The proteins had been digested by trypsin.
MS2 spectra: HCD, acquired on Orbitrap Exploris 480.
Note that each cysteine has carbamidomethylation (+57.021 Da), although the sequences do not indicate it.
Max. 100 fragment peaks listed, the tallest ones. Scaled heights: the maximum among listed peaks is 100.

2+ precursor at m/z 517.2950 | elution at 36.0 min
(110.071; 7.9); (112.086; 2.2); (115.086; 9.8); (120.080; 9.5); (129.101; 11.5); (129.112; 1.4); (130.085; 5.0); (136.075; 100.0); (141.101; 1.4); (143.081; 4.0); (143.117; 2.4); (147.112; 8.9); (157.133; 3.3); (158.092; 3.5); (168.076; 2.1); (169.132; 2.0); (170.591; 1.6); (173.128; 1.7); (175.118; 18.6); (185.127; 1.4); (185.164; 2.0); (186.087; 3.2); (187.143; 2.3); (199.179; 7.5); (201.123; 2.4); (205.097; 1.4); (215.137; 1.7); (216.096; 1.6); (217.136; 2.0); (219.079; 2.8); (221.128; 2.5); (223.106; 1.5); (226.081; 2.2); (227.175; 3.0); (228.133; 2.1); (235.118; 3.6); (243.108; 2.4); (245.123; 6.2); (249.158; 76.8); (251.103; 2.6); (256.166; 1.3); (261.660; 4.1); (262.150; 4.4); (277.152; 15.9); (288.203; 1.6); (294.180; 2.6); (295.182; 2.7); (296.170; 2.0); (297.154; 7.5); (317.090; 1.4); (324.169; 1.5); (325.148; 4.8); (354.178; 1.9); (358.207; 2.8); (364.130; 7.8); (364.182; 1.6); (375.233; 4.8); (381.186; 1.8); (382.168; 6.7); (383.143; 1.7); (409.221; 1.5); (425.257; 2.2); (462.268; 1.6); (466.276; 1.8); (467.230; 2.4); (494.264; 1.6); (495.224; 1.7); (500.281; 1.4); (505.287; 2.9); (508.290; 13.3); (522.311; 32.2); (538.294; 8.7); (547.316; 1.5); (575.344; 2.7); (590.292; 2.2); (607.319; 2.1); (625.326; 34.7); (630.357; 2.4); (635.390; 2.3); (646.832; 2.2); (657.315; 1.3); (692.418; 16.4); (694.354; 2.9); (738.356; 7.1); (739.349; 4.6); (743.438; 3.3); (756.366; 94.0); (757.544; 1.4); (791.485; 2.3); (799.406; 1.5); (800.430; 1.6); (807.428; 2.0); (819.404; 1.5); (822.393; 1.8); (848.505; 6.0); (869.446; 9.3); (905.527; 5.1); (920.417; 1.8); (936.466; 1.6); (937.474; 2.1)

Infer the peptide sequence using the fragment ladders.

The precursor has m/z 517.2950 and charge 2+, which gives a neutral mass of 1032.575 Da.

In the y series, reading runs from the C-terminus and begins at water plus a proton (19.018):
y1 175.118: +156.100 = R
y2 288.203: +113.085 = L/I
y3 425.257: +137.054 = H
y4 522.311: +97.054 = P
y5 635.390: +113.079 = L/I
y6 692.418: +57.028 = G
y7 791.485: +99.067 = V
y8 848.505: +57.020 = G
y9 905.527: +57.022 = G
Delta (MH+ - last y): 128.06 = Q

b series, read from the N-terminus, starting from a proton (1.007):
b2 186.087: +185.080 = a gap that fits A + N, or G + Q (order open)
b3 243.108: +57.021 = G

The peptide matched here is QGGVGIPHIR; its mass is calculated as 1032.583 Da. The steps do not tell L from I, so the letters chosen there are not shown by the ladders.

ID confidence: 99%
What each peak is:
175.118: y1
288.203: y2
425.257: y3
522.311: y4
635.390: y5
692.418: y6
791.485: y7
848.505: y8
905.527: y9
186.087: b2
243.108: b3
505.287: y4-NH3
168.076: b2-H2O
226.081: b3-NH3
324.169: b4-H2O
325.148: b4-NH3
381.186: b5-H2O
382.168: b5-NH3
494.264: b6-H2O
158.092: a2
508.290: precursor-H2O++
110.071: Imm-H
112.086: Imm-R-NH3
129.112: Imm-R